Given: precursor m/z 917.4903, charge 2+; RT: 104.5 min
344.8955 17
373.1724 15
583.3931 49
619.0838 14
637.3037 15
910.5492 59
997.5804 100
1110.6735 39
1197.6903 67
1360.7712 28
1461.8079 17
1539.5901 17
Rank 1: SGLDTYSLSGGGGVPVLVR, probable, 90%
Elemental formula: C80H132N22O27; Calculated monoisotopic mass: 1832.9632 Da; Mass error: +1.5 ppm; Explained intensity: 86%; Bond coverage: 7 of 18; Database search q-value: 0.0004; Protein's organism: Mus musculus; Order not shown by the fragments: S1-D4, G10-V14, P15-R19
Fragment assignments: 373.1724: b4 | 583.3931: y5 | 910.5492: y10 | 997.5804: y11 | 1110.6735: y12 | 1197.6903: y13 | 1360.7712: y14 | 1461.8079: y15

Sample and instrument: Taxonomy: Mus musculus. The digesting enzyme was trypsin. Recorded with HCD fragmentation (instrument: Orbitrap Exploris 480).